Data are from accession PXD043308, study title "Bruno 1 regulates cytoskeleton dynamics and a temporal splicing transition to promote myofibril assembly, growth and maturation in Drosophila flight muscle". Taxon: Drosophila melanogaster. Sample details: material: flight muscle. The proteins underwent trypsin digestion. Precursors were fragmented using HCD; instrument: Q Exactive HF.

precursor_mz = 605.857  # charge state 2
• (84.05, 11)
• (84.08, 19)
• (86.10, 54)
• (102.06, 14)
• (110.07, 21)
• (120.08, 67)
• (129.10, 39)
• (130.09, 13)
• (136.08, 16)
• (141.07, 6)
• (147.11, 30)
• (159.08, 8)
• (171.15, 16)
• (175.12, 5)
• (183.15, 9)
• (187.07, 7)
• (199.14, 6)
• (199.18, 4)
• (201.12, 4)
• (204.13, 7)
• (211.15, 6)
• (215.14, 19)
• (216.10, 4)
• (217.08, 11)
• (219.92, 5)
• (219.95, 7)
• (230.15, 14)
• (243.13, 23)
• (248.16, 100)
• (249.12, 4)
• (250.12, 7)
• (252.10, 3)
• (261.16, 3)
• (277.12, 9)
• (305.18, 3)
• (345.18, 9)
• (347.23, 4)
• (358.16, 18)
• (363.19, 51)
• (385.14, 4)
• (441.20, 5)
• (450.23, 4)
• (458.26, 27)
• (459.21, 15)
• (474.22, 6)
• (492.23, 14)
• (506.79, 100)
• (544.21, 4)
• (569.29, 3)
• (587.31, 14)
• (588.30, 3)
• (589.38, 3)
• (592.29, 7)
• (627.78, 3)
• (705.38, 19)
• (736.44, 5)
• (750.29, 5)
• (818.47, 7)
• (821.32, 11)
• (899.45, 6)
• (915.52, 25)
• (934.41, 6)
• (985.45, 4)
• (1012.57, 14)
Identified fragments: imm(K-NH3) at 84.08 | imm(L/I) at 86.10 | y1-H2O at 129.10 | y1-NH3 at 130.09 | y1 at 147.11 | a2 at 171.15 | b2 at 199.14 | y2 at 204.13 | y3 at 305.18 | y8²⁺ at 458.26 | y4-NH3 at 474.22 | y9²⁺ at 506.79 | y5 at 592.29 | y6 at 705.38 | y8 at 915.52 | y9 at 1012.57
Best candidate: VVPPILTE(+57.02)TGK - 75%